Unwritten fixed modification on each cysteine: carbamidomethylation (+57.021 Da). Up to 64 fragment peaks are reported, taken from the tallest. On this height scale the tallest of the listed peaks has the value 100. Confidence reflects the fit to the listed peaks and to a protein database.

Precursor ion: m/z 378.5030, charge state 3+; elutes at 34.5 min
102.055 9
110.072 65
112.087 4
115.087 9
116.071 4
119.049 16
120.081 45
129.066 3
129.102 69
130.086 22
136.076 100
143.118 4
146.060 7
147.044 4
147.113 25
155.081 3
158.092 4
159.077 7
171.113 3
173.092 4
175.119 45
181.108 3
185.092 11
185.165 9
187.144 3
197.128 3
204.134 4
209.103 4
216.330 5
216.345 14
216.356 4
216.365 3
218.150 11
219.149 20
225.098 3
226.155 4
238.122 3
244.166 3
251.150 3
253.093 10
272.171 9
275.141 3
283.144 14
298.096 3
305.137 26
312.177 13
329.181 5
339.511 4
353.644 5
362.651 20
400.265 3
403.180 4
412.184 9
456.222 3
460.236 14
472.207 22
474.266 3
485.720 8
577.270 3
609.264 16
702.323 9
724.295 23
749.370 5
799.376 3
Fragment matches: 175.12: y1 | 312.18: y2 | 472.21: y3 | 609.26: y4 | 305.14: y4^2 | 724.30: y5 | 362.65: y5^2 | 412.18: y6^2 | 485.72: y7^2 | 158.09: y1-NH3 | 353.64: y5-H2O^2 | 403.18: y6-H2O^2 | 283.14: a2 | 225.10: internal DH-CO | 253.09: internal DH | 298.10: internal HC | 110.07: H immonium | 112.09: R-NH3 immonium | 120.08: F immonium | 136.08: Y immonium
Interpretation: YFVDHCHR
Confidence: 99%
Mods: only the fixed ones; Bond coverage: 7 of 7; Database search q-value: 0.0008; Precursor neutral mass: 1132.487 Da; Residues the ladder does not order: none

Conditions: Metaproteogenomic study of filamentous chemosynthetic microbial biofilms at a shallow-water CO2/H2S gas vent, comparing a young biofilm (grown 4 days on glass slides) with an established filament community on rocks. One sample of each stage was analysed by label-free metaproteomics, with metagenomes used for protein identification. Proteins extracted in Laemmli buffer with DTT, sonication, 95 °C, then urea; SDS-PAGE in-gel tryptic digest; label-free nanoLC-MS/MS on C18 with Q Exactive HF, data-dependent top-20 HCD; X!Tandem search against metagenomes. Protease used: trypsin.